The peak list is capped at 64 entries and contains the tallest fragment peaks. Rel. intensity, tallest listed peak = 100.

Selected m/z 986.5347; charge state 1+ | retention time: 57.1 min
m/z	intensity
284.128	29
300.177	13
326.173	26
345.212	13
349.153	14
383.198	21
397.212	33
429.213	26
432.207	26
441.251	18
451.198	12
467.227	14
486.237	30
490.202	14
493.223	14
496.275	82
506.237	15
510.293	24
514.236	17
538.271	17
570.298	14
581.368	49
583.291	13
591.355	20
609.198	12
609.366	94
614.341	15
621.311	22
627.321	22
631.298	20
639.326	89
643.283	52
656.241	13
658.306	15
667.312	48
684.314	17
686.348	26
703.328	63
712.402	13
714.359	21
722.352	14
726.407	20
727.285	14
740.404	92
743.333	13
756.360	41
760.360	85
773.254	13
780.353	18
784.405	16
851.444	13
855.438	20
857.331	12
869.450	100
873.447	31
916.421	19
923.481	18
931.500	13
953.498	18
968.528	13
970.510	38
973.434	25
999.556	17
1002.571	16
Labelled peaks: y6 (703.328) | y7 (760.360) | y8 (873.447) | b5 (510.293) | b6 (609.366) | b7 (740.404) | b8 (869.450) | y8-H2O (855.438) | b6-H2O (591.355) | b8-H2O (851.444) | a6 (581.368) | a7 (712.402) | parent-H2O (968.528) | int(GPE) (284.128) | int(PEV) (326.173) | int(GPEV) (383.198) | int(LGPE) (397.212)
Candidate sequences:
1) ILGPEVMEV 0.99
Precursor error: +12.2 ppm
Intensity explained: 41%
Organism: Homo sapiens
Neutral mass: 985.527 Da
Residues whose order the peaks leave open: P4-E5

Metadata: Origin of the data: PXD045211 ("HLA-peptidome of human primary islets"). Organism(s): Homo sapiens. The sample: material: pancreatic islets; clinical group: non-diabetic donor; treatment: none (untreated); extract: HLA class I-bound peptides (W6/32 immunoprecipitation). No protease digestion was performed before the peptides were measured. Acquisition instrument: timsTOF SCP.